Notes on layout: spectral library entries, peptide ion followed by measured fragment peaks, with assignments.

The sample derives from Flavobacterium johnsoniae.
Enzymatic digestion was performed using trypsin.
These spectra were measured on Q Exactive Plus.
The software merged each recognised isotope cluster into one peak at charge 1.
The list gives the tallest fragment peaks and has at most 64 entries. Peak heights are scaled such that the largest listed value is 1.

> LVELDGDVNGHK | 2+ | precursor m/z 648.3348
(183.149 0.389)
(185.165 0.283) a2+
(201.123 0.052)
(211.144 0.320)
(213.160 0.195) b2+
(215.139 0.079)
(229.118 0.085)
(258.145 0.052)
(284.172 0.068) y2+
(324.228 0.344)
(341.193 0.097) y3+
(342.201 0.150) b3+
(395.303 0.059)
(423.298 0.121)
(438.211 0.075) y4-NH3+
(455.235 0.241) y4+
(542.255 0.082) y10++
(548.303 0.145)
(552.341 0.075)
(554.302 0.192) y5+
(557.293 0.311)
(606.243 0.072)
(660.310 0.098)
(669.333 0.060) y6+
(682.364 0.089)
(682.876 0.049)
(689.380 0.094)
(703.879 0.069)
(704.363 0.244)
(708.348 0.060) y7-H2O+
(726.352 0.510) y7+
(787.399 0.095)
(805.407 0.154)
(818.413 0.068)
(823.373 0.053) y8-H2O+
(824.365 0.077)
(841.378 0.860) y8+
(844.421 0.211)
(862.432 0.818)
(917.477 0.116)
(933.504 0.075)
(943.502 0.133)
(954.460 0.447) y9+
(961.502 1.000)
(1040.493 0.049)
(1060.577 0.126)
(1065.494 0.093) y10-H2O+
(1065.503 0.103)
(1072.458 0.054)
(1083.503 0.441) y10+
(1089.459 0.093)
(1182.575 0.063) y11+
(1206.536 0.066)
(1222.644 0.454)
(1295.659 0.168) precursor+
(1301.601 0.084)
(1335.720 0.115)
(1492.746 0.097)
(1505.797 0.093)
(1509.748 0.293)
(1512.737 0.203)
(1527.766 0.264)
(1529.757 0.499)
(1628.827 0.108)
Reliability: 99%